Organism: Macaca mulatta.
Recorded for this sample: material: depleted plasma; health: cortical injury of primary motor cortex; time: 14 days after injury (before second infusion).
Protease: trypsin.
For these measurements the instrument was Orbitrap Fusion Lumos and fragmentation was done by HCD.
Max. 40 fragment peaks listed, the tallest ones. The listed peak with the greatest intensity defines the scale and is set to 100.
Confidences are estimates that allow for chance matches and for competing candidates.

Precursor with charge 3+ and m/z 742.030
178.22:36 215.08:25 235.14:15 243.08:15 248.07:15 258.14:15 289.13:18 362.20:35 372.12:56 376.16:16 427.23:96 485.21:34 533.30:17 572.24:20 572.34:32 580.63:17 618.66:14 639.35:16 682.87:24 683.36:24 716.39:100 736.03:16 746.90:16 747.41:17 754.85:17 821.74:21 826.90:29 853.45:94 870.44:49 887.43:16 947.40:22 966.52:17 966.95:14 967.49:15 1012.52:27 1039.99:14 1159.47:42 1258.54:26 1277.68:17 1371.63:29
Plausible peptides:
- C[Pyro-carbamidomethyl]VEISC[Carbamidomethyl]KSPDVIHGSPISQK: 0.75
Precursor neutral mass: 2223.068 Da
Interpreted peaks: 215.08 [a2] | 243.08 [b2] | 248.07 [int SC[Carbamidomethyl]] | 258.14 [y2-17] | 289.13 [int C[Carbamidomethyl]K] | 362.20 [y3] | 372.12 [b3] | 376.16 [int SC[Carbamidomethyl]K] | 427.23 [y8^2] | 485.21 [b4] | 533.30 [y10^2] | 572.24 [b5] | 572.34 [y5] | 639.35 [y12^2] | 682.87 [y13^2] | 716.39 [y7] | 736.03 [prec-18^3] | 746.90 [y14^2] | 754.85 [b13^2] | 853.45 [y8] | 870.44 [y16^2] | 947.40 [b8] | 966.95 [b18-17^2] | 1159.47 [b10] | 1258.54 [b11] | 1277.68 [y12] | 1371.63 [b12]